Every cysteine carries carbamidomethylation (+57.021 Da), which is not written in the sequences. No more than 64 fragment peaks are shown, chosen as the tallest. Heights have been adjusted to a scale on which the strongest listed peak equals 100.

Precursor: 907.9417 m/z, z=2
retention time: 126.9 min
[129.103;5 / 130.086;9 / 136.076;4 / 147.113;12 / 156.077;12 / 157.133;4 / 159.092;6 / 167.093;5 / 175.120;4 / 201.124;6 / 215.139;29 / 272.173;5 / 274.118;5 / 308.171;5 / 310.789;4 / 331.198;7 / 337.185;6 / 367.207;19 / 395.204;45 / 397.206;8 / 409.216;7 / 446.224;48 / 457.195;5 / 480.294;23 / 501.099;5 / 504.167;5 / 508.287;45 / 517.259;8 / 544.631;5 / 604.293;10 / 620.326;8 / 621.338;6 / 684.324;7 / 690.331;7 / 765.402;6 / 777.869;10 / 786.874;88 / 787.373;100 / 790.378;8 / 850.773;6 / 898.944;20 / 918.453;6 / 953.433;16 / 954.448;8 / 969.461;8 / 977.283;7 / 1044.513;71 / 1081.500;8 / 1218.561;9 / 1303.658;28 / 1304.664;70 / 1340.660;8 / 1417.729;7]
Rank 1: ELPGLSHQYWSAPSDK
Confidence in the match: firm, 99%
Theoretical neutral mass: 1813.8635 Da | Intensity explained: 51% | Backbone bonds with an ion: 10 of 15 | Taxon: Homo sapiens
Fragment annotation: 129.103: y1-H2O+, 130.086: y1-NH3+, 136.076: imm(Y), 147.113: y1+, 159.092: imm(W), 215.139: a2+, 395.204: int(GLSH), 397.206: b4+, 446.224: y4+, 517.259: y5+, 604.293: y6+, 777.869: y14-H2O++, 786.874: y14++, 787.373: y14++ 13C, 790.378: y7+, 898.944: precursor-H2O++, 953.433: y8+, 1081.500: y9+, 1218.561: y10+

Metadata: Sample origin: Homo sapiens. Conditions of this sample: material: peripheral blood mononuclear cell nuclear extract; treatment: none (nuclear proteome); extract: nuclear extract, FASP digest; method: label-free, SAX fractionation; fraction: SAX pH 6. Ions fragmented via HCD.